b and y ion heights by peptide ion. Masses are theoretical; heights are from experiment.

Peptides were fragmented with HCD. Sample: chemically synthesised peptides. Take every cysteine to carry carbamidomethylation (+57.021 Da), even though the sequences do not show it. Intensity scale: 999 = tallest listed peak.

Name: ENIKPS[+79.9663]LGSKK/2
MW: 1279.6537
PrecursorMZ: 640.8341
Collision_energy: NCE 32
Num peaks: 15
147.113 300 y1+
244.093 999 b2+
275.208 110 y2+
357.177 310 b3+
362.240 60 y3+
419.261 90 y4+
462.749 80 y8++
485.272 30 b4+
519.291 70 y9++
532.345 140 y5+
576.313 70 y10++
582.325 30 b5+
796.396 350 y7+
924.491 190 y8+
1037.575 120 y9+

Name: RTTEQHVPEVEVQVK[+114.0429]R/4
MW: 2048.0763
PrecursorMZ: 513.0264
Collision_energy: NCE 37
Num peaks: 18
175.119 420 y1+
377.186 769 b6++
417.257 410 y2+
426.720 609 b7++
475.246 110 b8++
488.246 120 b4+
516.325 729 y3+
539.767 759 b9++
589.302 310 b10++
616.305 529 b5+
644.384 679 y4+
653.823 320 b11++
703.357 30 b12++
743.452 230 y5+
753.364 420 b6+
852.432 999 b7+
872.495 90 y6+
971.563 80 y7+

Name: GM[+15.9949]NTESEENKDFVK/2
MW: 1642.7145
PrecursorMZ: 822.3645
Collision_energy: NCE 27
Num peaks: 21
147.113 529 y1+
205.064 294 b2+
246.181 353 y2+
319.107 176 b3+
393.250 529 y3+
420.155 235 b4+
508.277 294 y4+
549.197 176 b5+
636.372 118 y5+
663.315 235 y11++
699.778 118 b12++
720.336 940 y12++
750.414 235 y6+
793.854 118 y13++
879.457 294 y7+
1095.532 999 y9+
1224.574 470 y10+
1251.479 235 b11+
1325.622 235 y11+
1398.548 176 b12+
1439.665 176 y12+

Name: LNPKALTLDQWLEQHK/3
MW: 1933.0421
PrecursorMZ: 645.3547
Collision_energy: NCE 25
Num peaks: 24
147.113 274 y1+
284.172 137 y2+
327.682 82 y5++
420.722 151 y6++
453.282 274 b4+
483.785 219 b9++
484.751 205 y7++
524.319 82 b5+
541.273 575 y4+
542.265 356 y8++
547.814 123 b10++
640.854 315 b11++
649.330 96 y10++
654.357 999 y5+
738.451 438 b7+
741.391 260 y12++
840.436 534 y6+
851.535 246 b8+
894.476 123 b15++
910.986 287 y15++
966.562 438 b9+
968.495 96 y7+
1083.522 178 y8+
1094.620 452 b10+

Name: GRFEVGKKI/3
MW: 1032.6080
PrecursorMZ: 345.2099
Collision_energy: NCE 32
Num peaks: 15
132.102 30 y1+
214.130 549 b2+
223.160 30 y4++
245.624 30 b4++
260.197 420 y2+
272.694 30 y5++
361.198 400 b3+
388.292 50 y3+
445.313 230 y4+
451.764 30 b8++
490.241 999 b4+
544.382 40 y5+
589.309 40 b5+
646.331 80 b6+
774.426 100 b7+

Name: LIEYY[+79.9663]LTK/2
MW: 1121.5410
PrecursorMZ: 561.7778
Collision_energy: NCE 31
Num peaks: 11
147.113 140 y1+
227.175 629 b2+
248.160 180 y2+
356.218 70 b3+
361.245 210 y3+
505.236 80 y7++
604.274 330 y4+
762.311 10 b5+
767.338 759 y5+
896.380 999 y6+
1009.464 390 y7+

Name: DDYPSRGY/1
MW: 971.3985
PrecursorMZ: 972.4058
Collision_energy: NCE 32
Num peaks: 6
394.124 20 b3+
491.177 10 b4+
579.289 130 y5+
734.310 50 b6+
742.352 999 y6+
857.379 220 y7+

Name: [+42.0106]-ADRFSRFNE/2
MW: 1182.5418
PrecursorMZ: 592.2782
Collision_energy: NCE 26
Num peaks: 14
229.082 20 b2+
262.103 80 y2+
385.183 140 b3+
388.196 190 b6++
409.172 50 y3+
461.730 40 b7++
478.241 999 y7++
518.752 380 b8++
532.251 70 b4+
535.754 40 y8++
565.273 40 y4+
619.283 80 b5+
652.305 90 y5+
799.373 210 y6+

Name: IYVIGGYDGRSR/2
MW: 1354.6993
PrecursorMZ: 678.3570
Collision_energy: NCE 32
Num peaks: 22
175.119 110 y1+
262.151 50 y2+
277.155 999 b2+
376.223 460 b3+
405.696 40 y7++
434.207 100 y8++
475.274 400 y4+
489.307 20 b4+
490.749 240 y9++
540.283 400 y10++
546.329 10 b5+
590.300 30 y5+
621.815 310 y11++
753.364 20 y6+
810.385 40 y7+
867.407 250 y8+
881.440 40 b8+
938.462 20 b9+
980.491 160 y9+
1079.559 60 y10+
1094.563 20 b10+
1181.595 20 b11+